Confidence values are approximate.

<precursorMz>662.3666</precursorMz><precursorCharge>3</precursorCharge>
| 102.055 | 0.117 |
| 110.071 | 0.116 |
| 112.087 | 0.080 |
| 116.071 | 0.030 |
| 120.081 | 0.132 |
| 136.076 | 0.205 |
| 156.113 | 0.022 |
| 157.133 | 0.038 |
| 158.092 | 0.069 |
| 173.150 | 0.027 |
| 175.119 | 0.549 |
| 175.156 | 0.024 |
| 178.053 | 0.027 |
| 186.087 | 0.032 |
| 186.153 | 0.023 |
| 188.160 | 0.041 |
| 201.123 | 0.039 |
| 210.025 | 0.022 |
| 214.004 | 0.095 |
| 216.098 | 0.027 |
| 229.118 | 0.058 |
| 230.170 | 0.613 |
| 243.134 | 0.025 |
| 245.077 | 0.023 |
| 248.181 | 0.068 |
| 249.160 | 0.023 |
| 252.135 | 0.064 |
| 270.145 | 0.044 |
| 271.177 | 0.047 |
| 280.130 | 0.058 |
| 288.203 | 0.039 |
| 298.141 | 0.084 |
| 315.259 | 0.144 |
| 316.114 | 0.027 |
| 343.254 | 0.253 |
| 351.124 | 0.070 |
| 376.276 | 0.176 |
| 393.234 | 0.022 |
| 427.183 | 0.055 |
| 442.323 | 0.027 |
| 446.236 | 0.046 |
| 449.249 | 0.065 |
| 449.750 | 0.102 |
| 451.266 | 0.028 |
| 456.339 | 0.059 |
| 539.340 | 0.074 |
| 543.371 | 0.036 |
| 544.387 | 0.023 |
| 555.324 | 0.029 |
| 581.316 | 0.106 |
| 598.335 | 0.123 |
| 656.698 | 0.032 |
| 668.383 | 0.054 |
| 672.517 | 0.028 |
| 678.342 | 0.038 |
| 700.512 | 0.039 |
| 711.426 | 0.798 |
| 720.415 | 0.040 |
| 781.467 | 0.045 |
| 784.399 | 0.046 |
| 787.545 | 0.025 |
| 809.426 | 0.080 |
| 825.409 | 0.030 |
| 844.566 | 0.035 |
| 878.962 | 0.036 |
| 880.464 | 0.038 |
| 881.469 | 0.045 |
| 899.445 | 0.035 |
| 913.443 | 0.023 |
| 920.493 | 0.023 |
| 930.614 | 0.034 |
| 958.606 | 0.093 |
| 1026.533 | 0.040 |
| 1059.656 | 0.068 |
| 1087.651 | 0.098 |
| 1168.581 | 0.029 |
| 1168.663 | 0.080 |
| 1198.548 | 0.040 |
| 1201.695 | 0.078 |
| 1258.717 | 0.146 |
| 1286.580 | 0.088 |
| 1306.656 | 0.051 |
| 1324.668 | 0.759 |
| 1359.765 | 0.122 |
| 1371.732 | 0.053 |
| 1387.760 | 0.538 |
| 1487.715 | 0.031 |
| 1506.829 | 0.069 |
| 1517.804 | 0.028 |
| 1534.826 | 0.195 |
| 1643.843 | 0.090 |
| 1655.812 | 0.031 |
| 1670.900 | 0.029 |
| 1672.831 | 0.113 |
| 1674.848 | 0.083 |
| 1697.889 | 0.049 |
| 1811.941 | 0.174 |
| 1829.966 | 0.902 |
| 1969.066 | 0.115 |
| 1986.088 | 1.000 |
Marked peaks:
175.12 y1
288.20 y2
451.27 y3
598.34 y4
784.40 y6
1198.55 y10
343.25 b1
700.51 b2
787.55 b3
844.57 b4
958.61 b5
1087.65 b6
1201.70 b7
1258.72 b8
1387.76 b9
1534.83 b10
1697.89 b11
158.09 y1-NH3
271.18 y2-NH3
1517.80 b10-NH3
315.26 a1
672.52 a2
930.61 a5
1059.66 a6
1359.77 a9
1506.83 a10
656.70 prec-NH3+++
102.06 E immonium
112.09 R-NH3 immonium
120.08 F immonium
136.08 Y immonium
230.17 cleaved tag
Matches:
#1 [+229.1629]-IK[+229.1629]SGNENGEFYLR (0.99)
Chemical formula: C83[13C]8H143N21[15N]2O26
Monoisotopic mass: 1984.0784 Da
Bonds covered: 12 of 12
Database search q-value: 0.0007
Source protein: EGF-containing fibulin-like extracellular matrix protein 1 (EFEMP1, Q12805)
Location: 428-440
Organism: Homo sapiens
Stretches of unproven order: none

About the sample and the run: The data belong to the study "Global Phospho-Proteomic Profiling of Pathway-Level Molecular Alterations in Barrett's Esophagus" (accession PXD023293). The sample was obtained from Homo sapiens. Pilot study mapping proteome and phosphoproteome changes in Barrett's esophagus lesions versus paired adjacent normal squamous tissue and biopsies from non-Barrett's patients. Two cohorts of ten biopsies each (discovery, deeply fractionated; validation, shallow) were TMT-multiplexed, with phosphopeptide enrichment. Protease: trypsin. MS/MS acquired on Q Exactive HF-X. Multiply charged fragments may be listed at their singly charged m/z, since the data were charge-deconvoluted.